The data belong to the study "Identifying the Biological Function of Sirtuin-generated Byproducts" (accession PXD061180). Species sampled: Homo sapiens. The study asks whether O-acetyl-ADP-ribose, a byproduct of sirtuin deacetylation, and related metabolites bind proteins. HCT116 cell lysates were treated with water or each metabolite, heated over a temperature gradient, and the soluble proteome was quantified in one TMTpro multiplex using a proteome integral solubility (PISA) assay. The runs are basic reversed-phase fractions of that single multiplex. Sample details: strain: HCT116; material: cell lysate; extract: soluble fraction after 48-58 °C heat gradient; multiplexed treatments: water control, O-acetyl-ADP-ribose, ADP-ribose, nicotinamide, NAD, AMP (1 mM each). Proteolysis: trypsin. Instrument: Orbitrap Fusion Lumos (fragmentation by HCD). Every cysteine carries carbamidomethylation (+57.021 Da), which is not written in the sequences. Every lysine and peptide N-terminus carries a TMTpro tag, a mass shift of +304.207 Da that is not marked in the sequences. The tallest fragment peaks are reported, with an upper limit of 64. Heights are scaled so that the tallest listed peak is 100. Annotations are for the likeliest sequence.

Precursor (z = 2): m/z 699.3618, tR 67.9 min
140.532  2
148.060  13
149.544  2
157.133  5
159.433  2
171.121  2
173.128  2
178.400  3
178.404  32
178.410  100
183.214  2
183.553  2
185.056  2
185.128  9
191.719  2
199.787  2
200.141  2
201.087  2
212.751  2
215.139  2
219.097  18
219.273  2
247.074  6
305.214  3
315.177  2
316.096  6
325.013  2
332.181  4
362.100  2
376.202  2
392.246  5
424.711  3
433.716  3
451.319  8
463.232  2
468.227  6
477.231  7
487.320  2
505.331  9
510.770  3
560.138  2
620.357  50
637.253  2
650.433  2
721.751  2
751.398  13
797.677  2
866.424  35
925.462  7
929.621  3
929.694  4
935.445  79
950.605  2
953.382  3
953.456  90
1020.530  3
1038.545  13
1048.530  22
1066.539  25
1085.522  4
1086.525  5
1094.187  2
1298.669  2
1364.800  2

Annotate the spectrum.
148.060  y1 +E
219.097  y2 +A
332.181  y3 +I
392.246  b1 +S
505.331  b2 +L
620.357  b3 +D
751.398  b4 +M
866.424  b5 +D
953.456  b6 +S
1066.539  b7 +I
201.087  y2-H2O
487.320  b2-H2O
935.445  b6-H2O
1048.530  b7-H2O
925.462  a6
1038.545  a7
157.133  internal IA-CO
185.128  internal IA
247.074  internal DM
362.100  internal DMD
305.214  intact tag

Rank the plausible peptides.
SLDMDSIIAE (0.99)

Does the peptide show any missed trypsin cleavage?
There are none.

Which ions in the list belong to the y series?
y1, y2 and y3.

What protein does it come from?
Keratin, type II cytoskeletal 8 (KRT8, P05787), residues 253 to 262.

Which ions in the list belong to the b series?
b1, b2, b3, b4, b5, b6 and b7.